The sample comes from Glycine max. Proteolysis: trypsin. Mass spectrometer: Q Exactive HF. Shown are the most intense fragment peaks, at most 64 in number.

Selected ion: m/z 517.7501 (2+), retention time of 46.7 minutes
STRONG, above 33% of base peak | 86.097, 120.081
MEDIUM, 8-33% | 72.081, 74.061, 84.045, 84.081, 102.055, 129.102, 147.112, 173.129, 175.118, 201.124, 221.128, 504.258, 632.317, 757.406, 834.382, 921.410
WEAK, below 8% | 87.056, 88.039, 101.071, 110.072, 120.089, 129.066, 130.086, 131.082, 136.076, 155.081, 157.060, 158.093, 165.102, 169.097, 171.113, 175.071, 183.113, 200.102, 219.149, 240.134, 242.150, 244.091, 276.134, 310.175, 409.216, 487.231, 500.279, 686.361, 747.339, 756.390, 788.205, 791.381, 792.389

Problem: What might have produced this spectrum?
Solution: ISSDGAPTMR
Confidence in the match: 99%

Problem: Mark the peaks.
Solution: y(1) = 175.118, y(4) = 504.258, y(6) = 632.317, y(7) = 747.339, y(8) = 834.382, y(9) = 921.410, b(2) = 201.124, y(1)-NH3 = 158.093, y(4)-NH3 = 487.231, b(2)-H2O = 183.113, a(2) = 173.129, GA-CO internal = 101.071, GA internal = 129.066, SS-H2O internal = 157.060, AP internal = 169.097, SS internal = 175.071, DGA internal = 244.091, imm. T = 74.061, imm. L/I = 86.097, imm. D = 88.039

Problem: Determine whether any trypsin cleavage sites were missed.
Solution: Zero.